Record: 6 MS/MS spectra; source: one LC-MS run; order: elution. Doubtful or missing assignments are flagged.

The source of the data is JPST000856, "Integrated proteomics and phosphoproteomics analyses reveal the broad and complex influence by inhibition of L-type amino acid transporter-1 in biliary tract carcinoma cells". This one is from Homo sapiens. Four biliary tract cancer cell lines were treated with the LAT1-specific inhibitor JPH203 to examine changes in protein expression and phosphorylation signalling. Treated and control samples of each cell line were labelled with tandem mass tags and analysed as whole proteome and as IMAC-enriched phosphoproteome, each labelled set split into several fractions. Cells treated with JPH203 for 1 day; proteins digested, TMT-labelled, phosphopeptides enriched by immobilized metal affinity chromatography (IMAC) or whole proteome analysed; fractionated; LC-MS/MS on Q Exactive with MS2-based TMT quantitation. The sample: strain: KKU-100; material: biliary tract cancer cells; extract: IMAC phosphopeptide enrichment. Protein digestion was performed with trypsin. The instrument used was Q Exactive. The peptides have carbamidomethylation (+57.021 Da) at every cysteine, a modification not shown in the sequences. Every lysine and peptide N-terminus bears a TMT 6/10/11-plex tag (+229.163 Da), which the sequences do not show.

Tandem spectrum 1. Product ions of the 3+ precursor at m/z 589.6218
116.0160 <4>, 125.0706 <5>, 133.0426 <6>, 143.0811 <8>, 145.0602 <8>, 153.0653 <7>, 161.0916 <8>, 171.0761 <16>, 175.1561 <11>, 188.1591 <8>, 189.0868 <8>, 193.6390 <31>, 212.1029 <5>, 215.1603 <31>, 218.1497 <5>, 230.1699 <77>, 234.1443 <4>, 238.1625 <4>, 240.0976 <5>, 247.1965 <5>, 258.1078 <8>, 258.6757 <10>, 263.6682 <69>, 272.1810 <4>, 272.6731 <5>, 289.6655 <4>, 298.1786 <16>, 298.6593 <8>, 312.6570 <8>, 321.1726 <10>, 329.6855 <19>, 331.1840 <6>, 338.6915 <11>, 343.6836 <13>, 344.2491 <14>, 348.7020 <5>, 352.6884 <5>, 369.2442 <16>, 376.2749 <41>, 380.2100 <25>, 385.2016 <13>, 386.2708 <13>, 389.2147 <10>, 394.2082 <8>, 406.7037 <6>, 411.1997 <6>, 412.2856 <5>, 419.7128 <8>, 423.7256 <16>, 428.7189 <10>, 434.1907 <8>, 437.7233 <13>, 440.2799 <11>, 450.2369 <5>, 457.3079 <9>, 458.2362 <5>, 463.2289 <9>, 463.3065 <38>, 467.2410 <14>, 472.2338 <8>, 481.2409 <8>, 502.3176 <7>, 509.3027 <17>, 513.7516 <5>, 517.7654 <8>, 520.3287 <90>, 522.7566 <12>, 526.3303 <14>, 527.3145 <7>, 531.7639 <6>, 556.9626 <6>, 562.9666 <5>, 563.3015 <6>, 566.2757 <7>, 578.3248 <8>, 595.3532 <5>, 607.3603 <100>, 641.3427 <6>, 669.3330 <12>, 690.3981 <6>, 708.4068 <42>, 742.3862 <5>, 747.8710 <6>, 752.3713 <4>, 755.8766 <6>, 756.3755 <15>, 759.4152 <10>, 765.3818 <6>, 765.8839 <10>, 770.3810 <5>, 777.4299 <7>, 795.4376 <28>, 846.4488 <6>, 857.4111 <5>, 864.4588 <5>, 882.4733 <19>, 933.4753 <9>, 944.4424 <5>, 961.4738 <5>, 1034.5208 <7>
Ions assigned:
* 376.2749 = y1+
* 463.3065 = y2+
* 520.3287 = y3+
* 607.3603 = y4+
* 708.4068 = y5+
* 795.4376 = y6+
* 882.4733 = y7+
* 386.2708 = b1+
* 193.6390 = b1++
* 457.3079 = b2+
* 312.6570 = b3++
* 502.3176 = y3-H2O+
* 690.3981 = y5-H2O+
* 777.4299 = y6-H2O+
* 389.2147 = y6-H2O++
* 864.4588 = y7-H2O+
* 440.2799 = b2-NH3+
* 526.3303 = b3-H3PO4+
* 263.6682 = b3-H3PO4++
* 343.6836 = b4-H3PO4++
* 394.2082 = b5-H3PO4++
* 434.1907 = b5-H2O++
* 437.7233 = b6-H3PO4++
* 961.4738 = b7-H3PO4+
* 481.2409 = b7-H3PO4++
* 531.7639 = b8-H3PO4++
* 556.9626 = precursor-H3PO4+++
* 145.0602 = internal-SG
* 161.0916 = internal-TS-CO
* 171.0761 = internal-TS-H2O
* 189.0868 = internal-TS
* 133.0426 = immonium C(cam)
* 230.1699 = intact tag
Likeliest peptide: RAS(+79.97)CTSSTSGSK (98%)
PTMs: phosphorylation on S3; Chemical formula: C61[13C]8H122N19[15N]2O28PS; Protein: Glycogen [starch] synthase, muscle (GYS1, P13807); Protein's organism: Homo sapiens

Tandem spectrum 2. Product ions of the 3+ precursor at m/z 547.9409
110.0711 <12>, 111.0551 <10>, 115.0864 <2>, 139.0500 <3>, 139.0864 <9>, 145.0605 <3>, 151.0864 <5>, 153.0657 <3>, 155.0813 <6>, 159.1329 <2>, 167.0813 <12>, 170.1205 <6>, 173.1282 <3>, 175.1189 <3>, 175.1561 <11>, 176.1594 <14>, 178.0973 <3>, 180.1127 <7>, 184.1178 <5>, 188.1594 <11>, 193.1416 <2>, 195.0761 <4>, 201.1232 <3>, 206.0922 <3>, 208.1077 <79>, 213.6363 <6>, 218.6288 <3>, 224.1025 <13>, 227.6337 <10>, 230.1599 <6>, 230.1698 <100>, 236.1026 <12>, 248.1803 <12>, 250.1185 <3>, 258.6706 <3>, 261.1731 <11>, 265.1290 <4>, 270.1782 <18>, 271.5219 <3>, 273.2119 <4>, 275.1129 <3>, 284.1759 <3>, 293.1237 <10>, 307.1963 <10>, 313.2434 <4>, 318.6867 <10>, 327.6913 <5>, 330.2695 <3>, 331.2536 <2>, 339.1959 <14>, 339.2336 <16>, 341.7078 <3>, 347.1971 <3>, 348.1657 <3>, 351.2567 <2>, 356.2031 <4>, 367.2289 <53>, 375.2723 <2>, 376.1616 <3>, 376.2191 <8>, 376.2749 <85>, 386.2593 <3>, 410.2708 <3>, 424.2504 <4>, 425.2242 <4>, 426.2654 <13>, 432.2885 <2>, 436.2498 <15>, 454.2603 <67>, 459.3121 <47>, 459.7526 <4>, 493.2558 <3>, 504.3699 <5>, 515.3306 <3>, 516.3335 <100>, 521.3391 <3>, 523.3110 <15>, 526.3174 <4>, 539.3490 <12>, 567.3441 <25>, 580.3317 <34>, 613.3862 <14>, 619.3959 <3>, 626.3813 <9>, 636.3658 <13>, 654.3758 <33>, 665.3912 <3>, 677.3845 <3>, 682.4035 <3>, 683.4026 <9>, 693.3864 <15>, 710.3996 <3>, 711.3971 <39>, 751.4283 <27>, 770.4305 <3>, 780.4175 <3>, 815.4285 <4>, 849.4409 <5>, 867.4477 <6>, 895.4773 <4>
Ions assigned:
* 376.2749 = y1+
* 523.3110 = y2+
* 580.3317 = y3+
* 677.3845 = y4+
* 339.1959 = y4++
* 367.2289 = b1+
* 184.1178 = b1++
* 454.2603 = b2+
* 227.6337 = b2++
* 567.3441 = b3+
* 284.1759 = b3++
* 654.3758 = b4+
* 327.6913 = b4++
* 711.3971 = b5+
* 356.2031 = b5++
* 459.3121 = y2-CH4SO+
* 516.3335 = y3-CH4SO+
* 613.3862 = y4-CH4SO+
* 307.1963 = y4-CH4SO++
* 436.2498 = b2-H2O+
* 218.6288 = b2-H2O++
* 636.3658 = b4-H2O+
* 318.6867 = b4-H2O++
* 693.3864 = b5-H2O+
* 347.1971 = b5-H2O++
* 780.4175 = b6-H2O+
* 867.4477 = b7-H3PO4+
* 339.2336 = a1+
* 426.2654 = a2+
* 539.3490 = a3+
* 626.3813 = a4+
* 683.4026 = a5+
* 145.0605 = internal-SG
* 155.0813 = internal-PG
* 173.1282 = internal-SL-CO
* 201.1232 = internal-SL
* 110.0711 = immonium H
* 230.1698 = intact tag
Likeliest peptide: HSLSGSS(+79.97)PGM(+15.99)K (80%) / HSLSGS(+79.97)SPGM(+15.99)K (15%)
The site of the modification is ambiguous.
Protein: Serine/arginine repetitive matrix protein 2 (SRRM2, Q9UQ35); Protein's organism: Homo sapiens

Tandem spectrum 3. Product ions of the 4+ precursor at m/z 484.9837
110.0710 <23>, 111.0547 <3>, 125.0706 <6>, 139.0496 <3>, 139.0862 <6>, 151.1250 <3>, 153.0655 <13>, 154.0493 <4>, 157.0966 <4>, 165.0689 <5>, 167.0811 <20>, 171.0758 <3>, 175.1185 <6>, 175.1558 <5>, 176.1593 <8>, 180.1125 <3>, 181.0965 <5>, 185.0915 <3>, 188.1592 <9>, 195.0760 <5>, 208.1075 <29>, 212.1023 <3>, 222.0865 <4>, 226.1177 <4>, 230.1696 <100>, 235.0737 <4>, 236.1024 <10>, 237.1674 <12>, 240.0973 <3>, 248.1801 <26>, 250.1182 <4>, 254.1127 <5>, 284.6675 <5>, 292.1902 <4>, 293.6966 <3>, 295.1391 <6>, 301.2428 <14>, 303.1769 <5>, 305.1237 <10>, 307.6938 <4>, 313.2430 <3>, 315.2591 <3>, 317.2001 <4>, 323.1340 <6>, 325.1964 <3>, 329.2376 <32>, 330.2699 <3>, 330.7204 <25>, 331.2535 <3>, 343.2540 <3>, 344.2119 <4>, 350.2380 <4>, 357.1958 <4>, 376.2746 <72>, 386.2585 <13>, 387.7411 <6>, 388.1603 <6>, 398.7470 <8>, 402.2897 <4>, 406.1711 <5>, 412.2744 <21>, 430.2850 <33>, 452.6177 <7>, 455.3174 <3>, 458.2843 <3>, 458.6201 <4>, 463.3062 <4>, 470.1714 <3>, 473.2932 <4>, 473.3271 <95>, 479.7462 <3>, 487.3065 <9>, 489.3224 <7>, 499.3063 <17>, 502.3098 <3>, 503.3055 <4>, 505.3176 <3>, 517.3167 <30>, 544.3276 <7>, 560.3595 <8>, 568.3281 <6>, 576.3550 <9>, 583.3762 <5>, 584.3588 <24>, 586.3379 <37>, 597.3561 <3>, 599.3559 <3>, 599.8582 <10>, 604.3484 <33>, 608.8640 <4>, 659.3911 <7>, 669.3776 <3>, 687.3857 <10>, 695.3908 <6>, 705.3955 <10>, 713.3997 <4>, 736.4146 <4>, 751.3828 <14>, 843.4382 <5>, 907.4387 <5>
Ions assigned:
* 376.2746 = y1+
* 473.3271 = y2+
* 237.1674 = y2++
* 329.2376 = b1+
* 430.2850 = b2+
* 517.3167 = b3+
* 604.3484 = b4+
* 751.3828 = b5+
* 455.3174 = y2-H2O+
* 583.3762 = y3-H2O+
* 584.3588 = y3-NH3+
* 412.2744 = b2-H2O+
* 499.3063 = b3-H2O+
* 586.3379 = b4-H2O+
* 687.3857 = b5-CH4SO+
* 907.4387 = b7-H3PO4+
* 301.2428 = a1+
* 402.2897 = a2+
* 489.3224 = a3+
* 576.3550 = a4+
* 157.0966 = internal-PS-CO
* 167.0811 = internal-PS-H2O
* 185.0915 = internal-PS
* 226.1177 = internal-QP
* 235.0737 = internal-SM(+15.99)
* 230.1696 = intact tag
Likeliest peptide: VTSSM(+15.99)SS(+79.97)PSM(+15.99)QPK (75%) / VTSSM(+15.99)S(+79.97)SPSM(+15.99)QPK (15%) / VTSSM(+15.99)SSPS(+79.97)M(+15.99)QPK (10%)
The site of the modification is ambiguous.
Protein: Liprin-alpha-1 (PPFIA1, Q13136); Protein's organism: Homo sapiens

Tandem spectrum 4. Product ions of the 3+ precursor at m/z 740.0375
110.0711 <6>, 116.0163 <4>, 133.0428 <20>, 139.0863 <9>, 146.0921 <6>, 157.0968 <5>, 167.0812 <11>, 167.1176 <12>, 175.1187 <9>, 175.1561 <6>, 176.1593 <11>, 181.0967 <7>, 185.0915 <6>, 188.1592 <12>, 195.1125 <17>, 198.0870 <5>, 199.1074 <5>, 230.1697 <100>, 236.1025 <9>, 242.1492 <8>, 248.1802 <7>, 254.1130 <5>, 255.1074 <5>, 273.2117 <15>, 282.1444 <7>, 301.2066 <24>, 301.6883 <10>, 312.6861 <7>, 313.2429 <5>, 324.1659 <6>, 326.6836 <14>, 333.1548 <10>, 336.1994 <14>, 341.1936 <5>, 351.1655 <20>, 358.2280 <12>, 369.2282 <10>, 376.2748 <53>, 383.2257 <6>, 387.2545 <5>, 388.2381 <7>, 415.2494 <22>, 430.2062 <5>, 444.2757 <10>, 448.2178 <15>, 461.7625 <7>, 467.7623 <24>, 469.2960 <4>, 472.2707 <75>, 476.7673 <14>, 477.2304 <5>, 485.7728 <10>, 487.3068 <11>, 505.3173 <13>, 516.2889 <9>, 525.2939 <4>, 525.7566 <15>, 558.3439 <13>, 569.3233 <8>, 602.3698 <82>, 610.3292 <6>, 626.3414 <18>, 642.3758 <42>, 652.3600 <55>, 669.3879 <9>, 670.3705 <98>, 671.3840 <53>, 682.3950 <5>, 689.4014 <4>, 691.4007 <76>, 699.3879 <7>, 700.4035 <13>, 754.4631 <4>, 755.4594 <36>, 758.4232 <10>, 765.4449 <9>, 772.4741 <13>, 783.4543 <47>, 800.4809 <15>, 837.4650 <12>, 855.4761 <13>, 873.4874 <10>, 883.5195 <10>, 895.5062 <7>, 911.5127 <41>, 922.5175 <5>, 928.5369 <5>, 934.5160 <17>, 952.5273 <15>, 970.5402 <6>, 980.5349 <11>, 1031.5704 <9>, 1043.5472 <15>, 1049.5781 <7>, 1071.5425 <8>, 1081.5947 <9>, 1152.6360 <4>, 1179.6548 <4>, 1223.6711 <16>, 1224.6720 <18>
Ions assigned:
* 376.2748 = y1+
* 505.3173 = y2+
* 602.3698 = y3+
* 301.6883 = y3++
* 477.2304 = y6++
* 525.7566 = y7++
* 301.2066 = b1+
* 358.2280 = b2+
* 415.2494 = b3+
* 472.2707 = b4+
* 569.3233 = b5+
* 670.3705 = b6+
* 783.4543 = b7+
* 911.5127 = b8+
* 1071.5425 = b9+
* 487.3068 = y2-H2O+
* 336.1994 = y4-H3PO4++
* 758.4232 = y5-H3PO4+
* 855.4761 = y6-H3PO4+
* 952.5273 = y7-H3PO4+
* 476.7673 = y7-H3PO4++
* 1049.5781 = y8-H3PO4+
* 525.2939 = y8-H3PO4++
* 652.3600 = b6-H2O+
* 765.4449 = b7-H2O+
* 273.2117 = a1+
* 387.2545 = a3+
* 444.2757 = a4+
* 642.3758 = a6+
* 755.4594 = a7+
* 883.5195 = a8+
* 1043.5472 = a9+
* 157.0968 = internal-PS-CO
* 167.0812 = internal-PS-H2O
* 167.1176 = internal-PP-CO
* 181.0967 = internal-PT-H2O
* 185.0915 = internal-PS
* 195.1125 = internal-PP
* 199.1074 = internal-PT
* 242.1492 = internal-LQ
* 282.1444 = internal-PPS
* 133.0428 = immonium C(cam)
* 230.1697 = intact tag
Likeliest peptide: AGGGPTLQCPPPSS(+79.97)PEK (65%) / AGGGPTLQCPPPS(+79.97)SPEK (30%)
The site of the modification is ambiguous.
Protein: Membrane-bound acylglycerophosphatidylinositol O-acyltransferase MBOAT7 (MBOAT7, Q96N66); Protein's organism: Homo sapiens

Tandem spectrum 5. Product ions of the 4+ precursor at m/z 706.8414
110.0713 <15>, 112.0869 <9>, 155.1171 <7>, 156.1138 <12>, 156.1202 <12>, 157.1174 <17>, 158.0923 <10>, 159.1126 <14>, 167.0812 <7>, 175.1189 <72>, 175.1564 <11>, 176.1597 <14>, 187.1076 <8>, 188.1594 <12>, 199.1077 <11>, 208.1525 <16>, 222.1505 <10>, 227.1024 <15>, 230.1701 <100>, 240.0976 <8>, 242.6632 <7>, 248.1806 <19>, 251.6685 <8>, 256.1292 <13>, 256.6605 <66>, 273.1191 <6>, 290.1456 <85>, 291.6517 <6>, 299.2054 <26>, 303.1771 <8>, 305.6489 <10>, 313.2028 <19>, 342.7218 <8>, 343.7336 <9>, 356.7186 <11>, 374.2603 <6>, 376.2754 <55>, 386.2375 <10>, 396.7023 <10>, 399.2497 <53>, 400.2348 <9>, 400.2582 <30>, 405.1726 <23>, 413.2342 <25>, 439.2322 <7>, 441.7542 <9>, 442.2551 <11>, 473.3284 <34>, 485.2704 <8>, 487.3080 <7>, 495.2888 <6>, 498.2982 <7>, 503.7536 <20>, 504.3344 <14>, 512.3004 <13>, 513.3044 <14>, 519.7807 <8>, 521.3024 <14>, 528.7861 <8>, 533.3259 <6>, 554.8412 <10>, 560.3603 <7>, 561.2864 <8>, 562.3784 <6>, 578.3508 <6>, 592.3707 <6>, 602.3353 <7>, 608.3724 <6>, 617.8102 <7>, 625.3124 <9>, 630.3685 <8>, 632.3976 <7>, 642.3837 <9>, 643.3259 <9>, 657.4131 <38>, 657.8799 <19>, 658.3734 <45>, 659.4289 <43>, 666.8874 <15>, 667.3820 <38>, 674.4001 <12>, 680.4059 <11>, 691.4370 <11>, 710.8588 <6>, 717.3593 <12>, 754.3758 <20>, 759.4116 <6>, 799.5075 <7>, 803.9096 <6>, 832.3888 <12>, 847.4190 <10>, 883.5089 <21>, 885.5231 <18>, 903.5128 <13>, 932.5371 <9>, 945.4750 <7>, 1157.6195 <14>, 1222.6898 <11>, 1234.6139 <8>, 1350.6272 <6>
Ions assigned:
* 175.1189 = y1+
* 290.1456 = y2+
* 405.1726 = y3+
* 439.2322 = y5++
* 503.7536 = y6++
* 1234.6139 = y8+
* 617.8102 = y8++
* 710.8588 = y10++
* 754.3758 = y11++
* 803.9096 = y12++
* 847.4190 = y13++
* 222.1505 = b2++
* 305.6489 = b3++
* 158.0923 = y1-NH3+
* 273.1191 = y2-NH3+
* 256.6605 = b3-H3PO4++
* 313.2028 = b4-H3PO4++
* 356.7186 = b5-H3PO4++
* 396.7023 = b5-H2O++
* 400.2348 = b6-H3PO4++
* 602.3353 = internal-DEK
* 717.3593 = internal-DEKD
* 112.0869 = immonium R-NH3
* 230.1701 = intact tag
Likeliest peptide: RGS(+79.97)ISSM(+15.99)SSVSSVLDEKDDDR (99%)
PTMs: phosphorylation on S3 and oxidation on M7; Chemical formula: C105[13C]8H193N30[15N]2O47PS; Protein: Rabenosyn-5 (RBSN, Q9H1K0); Protein's organism: Homo sapiens

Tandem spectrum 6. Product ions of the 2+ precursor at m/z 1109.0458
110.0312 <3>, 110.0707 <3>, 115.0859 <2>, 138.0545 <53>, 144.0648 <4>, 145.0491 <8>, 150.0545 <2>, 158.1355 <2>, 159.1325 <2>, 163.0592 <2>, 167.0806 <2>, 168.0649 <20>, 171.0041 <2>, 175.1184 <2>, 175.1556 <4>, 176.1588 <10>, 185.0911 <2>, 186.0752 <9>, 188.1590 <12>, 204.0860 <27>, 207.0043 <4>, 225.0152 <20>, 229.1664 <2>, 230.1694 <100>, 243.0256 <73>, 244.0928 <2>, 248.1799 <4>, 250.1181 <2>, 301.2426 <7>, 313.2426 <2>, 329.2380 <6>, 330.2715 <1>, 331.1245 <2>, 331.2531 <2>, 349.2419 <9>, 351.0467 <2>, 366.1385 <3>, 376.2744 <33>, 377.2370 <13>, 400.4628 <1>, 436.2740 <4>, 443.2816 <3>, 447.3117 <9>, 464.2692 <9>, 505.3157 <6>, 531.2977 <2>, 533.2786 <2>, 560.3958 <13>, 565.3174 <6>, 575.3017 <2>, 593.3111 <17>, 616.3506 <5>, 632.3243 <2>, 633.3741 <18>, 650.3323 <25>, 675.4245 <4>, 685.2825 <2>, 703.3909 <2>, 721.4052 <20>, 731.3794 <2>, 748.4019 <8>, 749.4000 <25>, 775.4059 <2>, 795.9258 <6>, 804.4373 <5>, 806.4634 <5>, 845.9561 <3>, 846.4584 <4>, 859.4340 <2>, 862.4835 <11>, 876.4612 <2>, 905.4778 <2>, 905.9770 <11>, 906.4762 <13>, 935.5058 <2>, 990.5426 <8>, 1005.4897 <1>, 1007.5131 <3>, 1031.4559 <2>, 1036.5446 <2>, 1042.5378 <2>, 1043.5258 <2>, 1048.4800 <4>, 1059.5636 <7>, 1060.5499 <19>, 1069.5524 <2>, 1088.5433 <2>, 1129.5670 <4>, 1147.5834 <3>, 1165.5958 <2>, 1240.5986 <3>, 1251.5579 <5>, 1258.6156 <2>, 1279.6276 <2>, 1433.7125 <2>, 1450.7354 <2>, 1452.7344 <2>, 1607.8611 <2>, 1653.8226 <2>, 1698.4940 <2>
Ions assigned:
* 376.2744 = y1+
* 505.3157 = y2+
* 633.3741 = y3+
* 748.4019 = y4+
* 876.4612 = y5+
* 1060.5499 = y7+
* 377.2370 = b1+
* 464.2692 = b2+
* 593.3111 = b3+
* 650.3323 = b4+
* 749.4000 = b5+
* 862.4835 = b6+
* 990.5426 = b7+
* 616.3506 = y3-NH3+
* 859.4340 = y5-NH3+
* 1042.5378 = y7-H2O+
* 1043.5258 = y7-NH3+
* 1129.5670 = y8-H3PO4+
* 575.3017 = b3-H2O+
* 632.3243 = b4-H2O+
* 1059.5636 = b8-H3PO4+
* 349.2419 = a1+
* 436.2740 = a2+
* 565.3174 = a3+
* 721.4052 = a5+
* 331.1245 = internal-SQD
* 230.1694 = intact tag
Likeliest peptide: FSEGVLQS(+79.97)PSQDQEK (99%)
PTMs: phosphorylation on S8; Chemical formula: C87[13C]8H152N21[15N]2O35P; Protein: 182 kDa tankyrase-1-binding protein (TNKS1BP1, Q9C0C2); Protein's organism: Homo sapiens